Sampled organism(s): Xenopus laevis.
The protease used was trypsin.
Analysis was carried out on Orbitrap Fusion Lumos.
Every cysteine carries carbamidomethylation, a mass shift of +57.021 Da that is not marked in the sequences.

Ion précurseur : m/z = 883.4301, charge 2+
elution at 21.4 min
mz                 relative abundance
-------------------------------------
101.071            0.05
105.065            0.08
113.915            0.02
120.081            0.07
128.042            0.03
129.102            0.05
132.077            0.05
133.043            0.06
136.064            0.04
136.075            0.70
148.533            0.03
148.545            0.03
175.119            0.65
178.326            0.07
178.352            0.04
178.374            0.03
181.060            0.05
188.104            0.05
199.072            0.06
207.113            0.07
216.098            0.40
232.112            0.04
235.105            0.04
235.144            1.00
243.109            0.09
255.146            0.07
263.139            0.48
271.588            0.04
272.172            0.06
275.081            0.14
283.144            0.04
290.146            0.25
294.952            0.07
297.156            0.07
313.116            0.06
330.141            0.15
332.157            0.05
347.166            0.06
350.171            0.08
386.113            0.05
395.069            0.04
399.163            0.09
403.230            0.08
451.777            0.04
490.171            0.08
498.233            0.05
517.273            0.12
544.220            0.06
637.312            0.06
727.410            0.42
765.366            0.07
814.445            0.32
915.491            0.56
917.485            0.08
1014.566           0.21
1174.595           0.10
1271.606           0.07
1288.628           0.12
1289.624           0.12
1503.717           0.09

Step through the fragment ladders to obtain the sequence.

From precursor m/z 883.4301 and charge 2+, the neutral mass comes to 1764.846 Da.

We read the y series from the C-terminus, starting from water plus a proton (19.018):
y1 175.119: +156.101 = R
y2 290.146: +115.027 = D
y3 403.230: +113.084 = L/I
y4 517.273: +114.043 = N
y6 727.410: +210.137 = a gap (could be L/I + P, in either order)
y7 814.445: +87.035 = S
y8 915.491: +101.046 = T
y9 1014.566: +99.075 = V
y10 1174.595: +160.029 = C(+57.02)
y11 1288.628: +114.033 = N
y13 1503.717: +215.089 = a gap (could be N + T, or Q + S, in either order)
From the last y ion to the intact peptide (MH+): 262.14 = a gap (could be V + Y, in either order)

b series | from N-terminus | start H+ (1.007):
b2 263.139: +262.132 = a gap (could be V + Y, in either order)
b3 350.171: +87.032 = S

The complement of y 1288.628 lies 128.06 from b 350.171: Q

The steps fix [262.132 Da]SQNCVTS[210.137 Da]NLDR, where a mass stands for residues that they leave open. L stands for leucine or isoleucine, which have the same mass.

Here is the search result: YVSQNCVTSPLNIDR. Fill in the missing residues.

- YV: calculated 262.132, observed 262.132
- PL: calculated 210.137, observed 210.137
Peptide mass: 1764.846 Da (calculated).

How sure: high
Peaks accounted for:
- a2, 235.144
- immonium Y, 136.075
- y1, 175.119
- y8, 915.491
- b2, 263.139
- y6, 727.410
- int SQ, 216.098
- y7, 814.445
- y2, 290.146
- y9, 1014.566
- int SQN, 330.141
- int NC, 275.081
- y11 13C, 1289.624
- y4, 517.273
- y11, 1288.628
- y10, 1174.595
- y13, 1503.717
- int QN, 243.109
- y3, 403.230
- b3, 350.171
- int SQNC, 490.171
- y11-NH3, 1271.606
- immonium C(cam), 133.043
- immonium Q, 101.071
- b3-H2O, 332.157
- int SQ-CO, 188.104